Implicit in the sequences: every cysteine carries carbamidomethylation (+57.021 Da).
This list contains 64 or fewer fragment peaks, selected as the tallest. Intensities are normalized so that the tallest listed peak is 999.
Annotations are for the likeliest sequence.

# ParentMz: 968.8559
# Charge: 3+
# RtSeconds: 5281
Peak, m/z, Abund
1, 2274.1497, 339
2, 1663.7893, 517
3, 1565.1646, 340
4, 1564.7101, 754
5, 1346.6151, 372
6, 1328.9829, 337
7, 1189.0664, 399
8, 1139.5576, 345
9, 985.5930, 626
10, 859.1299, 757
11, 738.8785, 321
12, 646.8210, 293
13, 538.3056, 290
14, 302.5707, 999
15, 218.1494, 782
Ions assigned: 218.1494: y2 +AK | 985.5930: y9 | 859.1299: y22 3+ | 1346.6151: b11 | 1663.7893: b14 +FAV
Peptide: TLDPEVRDWFSFAVQKLDEVVVIAK, probability 0.60 or none of these, probability 0.40

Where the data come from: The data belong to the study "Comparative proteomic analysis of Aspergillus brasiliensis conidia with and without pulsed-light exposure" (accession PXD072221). The sample under study is from Aspergillus brasiliensis CBS 101740. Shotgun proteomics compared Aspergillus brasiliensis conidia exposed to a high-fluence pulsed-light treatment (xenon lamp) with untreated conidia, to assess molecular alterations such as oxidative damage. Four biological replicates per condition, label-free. Sample conditions: strain: CBS 101740; material: conidia; treatment: pulsed light; dose: 1.24 J/cm2. Enzyme: trypsin. Spectra were acquired on Q Exactive HF.